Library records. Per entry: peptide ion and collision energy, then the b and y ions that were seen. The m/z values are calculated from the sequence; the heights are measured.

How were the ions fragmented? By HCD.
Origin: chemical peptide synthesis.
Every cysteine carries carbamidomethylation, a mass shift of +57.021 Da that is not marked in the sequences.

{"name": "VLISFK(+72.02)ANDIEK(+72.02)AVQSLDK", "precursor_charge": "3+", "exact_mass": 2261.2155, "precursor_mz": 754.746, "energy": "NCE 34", "moz": [760.420, 689.383, 213.160, 462.256, 960.536, 1089.579, 590.314, 262.140, 1060.567, 147.113, 375.224, 1502.770, 326.244, 831.497, 1431.733, 1202.663, 413.276, 945.540, 1317.690, 480.772, 560.344, 1173.651, 1302.694, 587.329, 530.787], "abundance": [100, 74, 73, 67, 65, 65, 43, 37, 26, 25, 14, 14, 12, 12, 12, 9, 9, 8, 8, 6, 6, 5, 5, 5, 3], "assignment": ["y7", "y6", "b2", "y4", "y8", "y9", "y5", "y2", "b9", "y1", "y3", "y13", "b3", "b7", "y12", "y10", "b4", "b8", "y11", "y8(2+)", "b5", "b10", "b11", "b10(2+)", "b9(2+)"]}

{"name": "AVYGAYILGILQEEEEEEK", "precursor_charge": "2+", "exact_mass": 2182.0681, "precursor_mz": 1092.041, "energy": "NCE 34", "moz": [1332.617, 147.113, 462.235, 1162.511, 1445.701, 663.283, 921.368, 792.326, 534.241, 625.298, 391.198, 171.113, 1049.427, 276.155, 1275.595, 334.176, 738.382, 1558.785, 1721.848], "abundance": [100, 98, 98, 83, 65, 59, 55, 53, 52, 52, 50, 43, 36, 33, 28, 22, 19, 18, 7], "assignment": ["y11", "y1", "b5", "y9", "y12", "y5", "y7", "y6", "y4", "b6", "b4", "b2", "y8", "y2", "y10", "b3", "b7", "y13", "y14"]}

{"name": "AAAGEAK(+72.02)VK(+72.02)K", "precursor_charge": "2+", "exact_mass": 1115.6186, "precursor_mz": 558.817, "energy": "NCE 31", "moz": [143.081, 347.229, 903.515, 147.113, 717.451, 974.552, 446.297, 646.413, 214.119, 400.183, 271.140, 487.779, 846.493, 452.261, 523.298, 770.404, 359.229, 1045.589, 423.750, 336.172, 471.220, 671.336], "abundance": [100, 61, 50, 49, 47, 35, 35, 28, 24, 17, 16, 15, 13, 11, 9, 4, 2, 2, 1, 1, 1, 1], "assignment": ["b2", "y2", "y7", "y1", "y5", "y8", "y3", "y4", "b3", "b5", "b4", "y8(2+)", "y6", "y7(2+)", "y9(2+)", "b8", "y5(2+)", "y9", "y6(2+)", "b7(2+)", "b6", "b7"]}

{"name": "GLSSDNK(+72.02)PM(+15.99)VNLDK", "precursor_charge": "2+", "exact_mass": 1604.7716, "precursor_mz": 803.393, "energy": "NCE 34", "moz": [832.423, 147.113, 489.267, 258.145, 171.113, 588.335, 262.140, 774.363], "abundance": [100, 41, 24, 24, 22, 18, 13, 12], "assignment": ["y7", "y1", "y4", "b3", "b2", "y5", "y2", "b7"]}

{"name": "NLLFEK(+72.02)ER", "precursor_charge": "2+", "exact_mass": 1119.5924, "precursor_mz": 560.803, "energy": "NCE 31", "moz": [780.389, 228.134, 893.473, 633.320, 175.119, 341.218, 504.278, 488.287, 304.162, 617.329, 1006.557, 447.240, 473.748], "abundance": [100, 78, 74, 39, 35, 29, 15, 11, 7, 6, 2, 1, 1], "assignment": ["y5", "b2", "y6", "y4", "y1", "b3", "y3", "b4", "y2", "b5", "y7", "y6(2+)", "b7(2+)"]}

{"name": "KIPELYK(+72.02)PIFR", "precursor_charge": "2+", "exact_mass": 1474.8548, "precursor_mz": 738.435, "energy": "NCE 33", "moz": [1234.683, 1008.588, 895.504, 532.324, 617.845, 1137.630, 732.440, 175.119, 242.186, 1347.767, 448.255, 322.187, 504.797, 674.387, 435.271, 1041.598, 366.724], "abundance": [100, 44, 41, 34, 32, 24, 23, 8, 6, 4, 3, 2, 2, 1, 1, 1, 1], "assignment": ["y9", "y7", "y6", "y4", "y9(2+)", "y8", "y5", "y1", "b2", "y10", "y6(2+)", "y2", "y7(2+)", "y10(2+)", "y3", "b8", "y5(2+)"]}

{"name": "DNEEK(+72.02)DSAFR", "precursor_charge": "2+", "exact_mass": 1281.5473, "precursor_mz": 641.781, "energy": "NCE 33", "moz": [595.283, 795.400, 924.442, 480.257, 230.077, 1053.485, 175.119, 322.187, 359.120, 393.224, 398.203, 488.162, 1108.443, 298.145, 688.278], "abundance": [100, 91, 77, 73, 49, 46, 35, 22, 19, 18, 8, 5, 1, 1, 1], "assignment": ["y5", "y6", "y7", "y4", "b2", "y8", "y1", "y2", "b3", "y3", "y6(2+)", "b4", "b9", "y5(2+)", "b5"]}

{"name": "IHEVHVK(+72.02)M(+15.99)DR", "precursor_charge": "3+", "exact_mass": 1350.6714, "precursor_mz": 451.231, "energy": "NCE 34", "moz": [175.119, 251.150, 637.297, 736.366, 380.193, 437.216, 437.181, 619.801, 873.425, 290.146, 551.271, 972.493, 616.320, 368.687, 308.664], "abundance": [100, 96, 82, 55, 53, 51, 29, 28, 25, 24, 23, 22, 16, 15, 14], "assignment": ["y1", "b2", "y4", "y5", "b3", "y6(2+)", "y3", "y9(2+)", "y6", "y2", "y8(2+)", "y7", "b5", "y5(2+)", "b5(2+)"]}

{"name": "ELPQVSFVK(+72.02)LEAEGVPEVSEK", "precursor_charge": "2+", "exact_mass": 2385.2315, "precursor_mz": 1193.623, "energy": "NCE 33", "moz": [688.351, 363.187, 1173.563, 147.113, 1286.647, 1044.521, 1819.932, 844.441, 787.420], "abundance": [100, 22, 16, 15, 13, 12, 10, 10, 10], "assignment": ["y6", "y3", "y11", "y1", "y12", "y10", "y16", "y8", "y7"]}

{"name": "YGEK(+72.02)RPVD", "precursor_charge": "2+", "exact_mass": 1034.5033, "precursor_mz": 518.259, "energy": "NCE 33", "moz": [872.447, 686.383, 815.426, 221.092, 486.267, 330.166, 706.352, 402.206, 451.740, 353.680, 134.045, 350.135, 436.727, 902.473, 408.217, 550.251, 343.695, 233.113], "abundance": [100, 33, 29, 21, 17, 10, 9, 6, 5, 4, 3, 3, 3, 2, 2, 1, 1, 1], "assignment": ["y7", "y5", "y6", "b2", "y4", "y3", "b5", "b6(2+)", "b7(2+)", "b5(2+)", "y1", "b3", "y7(2+)", "b7", "y6(2+)", "b4", "y5(2+)", "y2"]}

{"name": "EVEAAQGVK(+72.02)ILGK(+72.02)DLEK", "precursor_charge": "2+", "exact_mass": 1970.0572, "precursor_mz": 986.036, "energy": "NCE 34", "moz": [761.404, 874.488, 1343.778, 1187.688, 987.572, 358.161, 229.118, 504.266, 429.198, 704.383, 1286.757, 500.235, 147.113, 389.239, 1471.837, 685.315, 1542.874, 276.155, 1613.911], "abundance": [100, 85, 66, 65, 52, 36, 35, 31, 24, 20, 20, 18, 17, 15, 15, 12, 9, 9, 5], "assignment": ["y6", "y7", "y11", "y9", "y8", "b3", "b2", "y4", "b4", "y5", "y10", "b5", "y1", "y3", "y12", "b7", "y13", "y2", "y14"]}